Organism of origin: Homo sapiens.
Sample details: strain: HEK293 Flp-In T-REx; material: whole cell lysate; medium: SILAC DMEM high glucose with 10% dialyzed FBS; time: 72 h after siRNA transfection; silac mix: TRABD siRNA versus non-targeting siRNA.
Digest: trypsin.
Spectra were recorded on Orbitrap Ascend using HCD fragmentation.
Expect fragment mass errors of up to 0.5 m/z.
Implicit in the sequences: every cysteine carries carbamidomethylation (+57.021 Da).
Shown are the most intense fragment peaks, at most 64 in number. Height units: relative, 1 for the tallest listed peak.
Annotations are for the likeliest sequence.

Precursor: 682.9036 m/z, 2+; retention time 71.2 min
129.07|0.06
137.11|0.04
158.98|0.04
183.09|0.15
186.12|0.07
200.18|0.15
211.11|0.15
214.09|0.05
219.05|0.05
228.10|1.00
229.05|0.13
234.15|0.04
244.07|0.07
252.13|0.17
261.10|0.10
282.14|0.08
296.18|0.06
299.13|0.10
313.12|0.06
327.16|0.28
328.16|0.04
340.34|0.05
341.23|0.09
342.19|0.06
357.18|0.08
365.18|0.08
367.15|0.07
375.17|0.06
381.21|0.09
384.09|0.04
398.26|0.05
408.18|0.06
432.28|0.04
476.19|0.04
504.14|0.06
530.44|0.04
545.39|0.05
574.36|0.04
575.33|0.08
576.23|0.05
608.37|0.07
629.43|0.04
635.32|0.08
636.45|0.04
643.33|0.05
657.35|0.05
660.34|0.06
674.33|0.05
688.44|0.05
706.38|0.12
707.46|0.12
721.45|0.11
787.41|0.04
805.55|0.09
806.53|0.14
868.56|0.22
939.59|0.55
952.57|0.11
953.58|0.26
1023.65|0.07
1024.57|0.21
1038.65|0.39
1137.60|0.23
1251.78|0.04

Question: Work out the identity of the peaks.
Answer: [(252.13, "y2 +PK[Label:13C(6)15N(2)]"), (365.18, "y3 +L"), (608.37, "y5 +NE"), (721.45, "y6 +L"), (868.56, "y7 +F"), (939.59, "y8 +A"), (1038.65, "y9 +V"), (1137.60, "y10 +V"), (1251.78, "y11 +N"), (228.10, "b2 +LN"), (327.16, "b3 +V"), (137.11, "y1-18"), (234.15, "y2-18"), (476.19, "y4-18"), (211.11, "b2-17"), (408.18, "b4-18"), (200.18, "a2"), (299.13, "a3"), (398.26, "a4")]

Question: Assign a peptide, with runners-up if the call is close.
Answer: LNVVAFLNELPK[Label:13C(6)15N(2)] 99%